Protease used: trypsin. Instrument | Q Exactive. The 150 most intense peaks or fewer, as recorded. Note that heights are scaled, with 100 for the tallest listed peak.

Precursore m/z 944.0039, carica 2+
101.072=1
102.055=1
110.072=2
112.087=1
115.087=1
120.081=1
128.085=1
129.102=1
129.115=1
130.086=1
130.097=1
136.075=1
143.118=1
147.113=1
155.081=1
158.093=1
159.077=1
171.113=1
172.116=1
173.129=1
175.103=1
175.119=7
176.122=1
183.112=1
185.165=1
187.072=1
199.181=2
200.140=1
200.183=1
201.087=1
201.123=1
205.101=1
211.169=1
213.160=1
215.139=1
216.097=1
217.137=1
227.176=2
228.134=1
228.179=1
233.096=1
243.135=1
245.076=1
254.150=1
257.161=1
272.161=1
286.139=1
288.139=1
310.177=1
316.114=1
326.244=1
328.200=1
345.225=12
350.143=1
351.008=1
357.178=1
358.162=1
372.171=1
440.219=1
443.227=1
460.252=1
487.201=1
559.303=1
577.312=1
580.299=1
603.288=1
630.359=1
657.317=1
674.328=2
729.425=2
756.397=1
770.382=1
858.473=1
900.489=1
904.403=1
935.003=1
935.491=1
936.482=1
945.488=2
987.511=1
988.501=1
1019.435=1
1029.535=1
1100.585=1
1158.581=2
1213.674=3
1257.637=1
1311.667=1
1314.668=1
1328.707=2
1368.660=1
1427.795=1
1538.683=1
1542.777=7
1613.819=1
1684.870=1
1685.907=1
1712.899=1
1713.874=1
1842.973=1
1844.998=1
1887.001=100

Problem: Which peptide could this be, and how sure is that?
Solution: AVTMRDLIEEVGLDAVR
Posterior probability: 99%
Alternative assignments: n/a

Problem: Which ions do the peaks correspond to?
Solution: 175.119 (y1 +R); 345.225 (y3 +AV); 460.252 (y4 +D); 630.359 (y6 +GL); 729.425 (y7 +V); 858.473 (y8 +E); 987.511 (y9 +E); 1100.585 (y10 +I); 1213.674 (y11 +L); 1328.707 (y12 +D); 171.113 (b2 +AV); 272.161 (b3 +T); 559.303 (b5 +MR); 674.328 (b6 +D); 900.489 (b8 +LI); 1029.535 (b9 +E); 1158.581 (b10 +E); 1257.637 (b11 +V); 1314.668 (b12 +G); 1542.777 (b14 +LD); 1613.819 (b15 +A); 1712.899 (b16 +V); 158.093 (y1-NH3); 257.161 (y2-NH3); 328.200 (y3-NH3); 443.227 (y4-NH3); 1311.667 (y12-NH3); 254.150 (b3-H2O); 770.382 (b7-NH3); 143.118 (a2); 935.003 (precursor-H2O++); 935.491 (precursor-NH3++); 1887.001 (precursor); 286.139 (int(EVG)); 357.178 (int(GLDA)); 358.162 (int(EEV)); 102.055 (E immonium); 112.087 (R-NH3 immonium); 129.115 (R immonium); 172.116 (b2 M+1); 176.122 (y1 M+1)

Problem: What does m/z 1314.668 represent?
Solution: m/z 1314.668 is assigned as b12, that is, the first 12 residues (AVTMRDLIEEVG), charge 1+.

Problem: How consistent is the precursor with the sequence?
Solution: The expected m/z is 944.0039, making the error +0.1 ppm.

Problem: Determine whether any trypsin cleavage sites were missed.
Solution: 1; cleavage was missed after R5.

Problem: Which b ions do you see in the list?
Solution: b2, b3, b5, b6, b8, b9, b10, b11, b12, b14, b15 and b16.